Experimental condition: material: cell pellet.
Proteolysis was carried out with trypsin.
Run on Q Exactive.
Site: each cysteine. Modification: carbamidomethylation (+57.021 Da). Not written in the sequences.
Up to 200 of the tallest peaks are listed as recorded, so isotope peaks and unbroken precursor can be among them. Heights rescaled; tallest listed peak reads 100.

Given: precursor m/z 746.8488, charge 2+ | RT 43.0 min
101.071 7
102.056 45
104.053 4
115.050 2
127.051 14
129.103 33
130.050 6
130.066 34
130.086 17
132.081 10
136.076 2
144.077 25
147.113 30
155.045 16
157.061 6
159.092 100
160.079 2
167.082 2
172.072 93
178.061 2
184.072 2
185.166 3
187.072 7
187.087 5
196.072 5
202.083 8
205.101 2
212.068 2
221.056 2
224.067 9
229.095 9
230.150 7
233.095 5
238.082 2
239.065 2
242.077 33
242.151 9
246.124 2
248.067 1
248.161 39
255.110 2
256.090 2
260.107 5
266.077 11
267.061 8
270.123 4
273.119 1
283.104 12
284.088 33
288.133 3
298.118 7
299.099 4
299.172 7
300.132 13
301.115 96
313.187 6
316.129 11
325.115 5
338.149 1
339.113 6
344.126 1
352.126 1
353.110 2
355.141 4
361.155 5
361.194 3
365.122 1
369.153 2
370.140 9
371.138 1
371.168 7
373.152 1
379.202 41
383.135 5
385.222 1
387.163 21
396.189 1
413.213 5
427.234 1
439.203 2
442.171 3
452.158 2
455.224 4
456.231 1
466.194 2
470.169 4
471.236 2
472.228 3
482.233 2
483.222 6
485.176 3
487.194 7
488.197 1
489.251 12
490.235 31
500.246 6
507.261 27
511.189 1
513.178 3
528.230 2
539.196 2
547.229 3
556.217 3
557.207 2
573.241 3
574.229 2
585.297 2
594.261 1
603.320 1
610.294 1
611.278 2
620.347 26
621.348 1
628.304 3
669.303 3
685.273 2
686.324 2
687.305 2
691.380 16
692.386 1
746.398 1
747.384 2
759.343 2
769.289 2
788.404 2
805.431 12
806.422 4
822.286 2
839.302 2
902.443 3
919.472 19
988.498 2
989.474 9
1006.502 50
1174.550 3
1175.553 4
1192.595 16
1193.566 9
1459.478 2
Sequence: NGEWSNNALQMTK [very high]
PTMs: none; Precursor error: +3.6 ppm; Cleavages seen: 11 of 12; Protein match: Methionine--tRNA ligase (metG, A0A0B7GWC0); Position in protein: 208-220; Residues whose order the peaks leave open: N1-G2
Interpreted peaks:
- 147.113: y1
- 248.161: y2
- 379.202: y3
- 507.261: y4
- 620.347: y5
- 691.380: y6
- 805.431: y7
- 919.472: y8
- 1006.502: y9
- 172.072: b2
- 301.115: b3
- 487.194: b4
- 574.229: b5
- 129.103: y1-H2O
- 130.086: y1-NH3
- 230.150: y2-H2O
- 361.194: y3-H2O
- 489.251: y4-H2O
- 490.235: y4-NH3
- 603.320: y5-NH3
- 788.404: y7-NH3
- 902.443: y8-NH3
- 988.498: y9-H2O
- 989.474: y9-NH3
- 1175.553: y10-NH3
- 155.045: b2-NH3
- 283.104: b3-H2O
- 284.088: b3-NH3
- 470.169: b4-NH3
- 556.217: b5-H2O
- 144.077: a2
- 273.119: a3
- 184.072: internal-SN-H2O
- 187.072: internal-GE
- 202.083: internal-SN
- 205.101: internal-MT-CO
- 229.095: internal-NN
- 233.095: internal-MT
- 242.151: internal-LQ
- 260.107: internal-QM
- 288.133: internal-EW-CO
- 298.118: internal-EW-H2O
- 299.172: internal-NAL
- 300.132: internal-NNA
- 313.187: internal-ALQ
- 316.129: internal-EW
- 355.141: internal-GEW-H2O
- 361.155: internal-QMT
- 373.152: internal-GEW
- 387.163: internal-SNNA
- 413.213: internal-NNAL
- 427.234: internal-NALQ
- 101.071: imm Q
- 102.056: imm E
- 104.053: imm M
- 159.092: imm W
- 488.197: b4 13C
- 621.348: y5 13C
- 692.386: y6 13C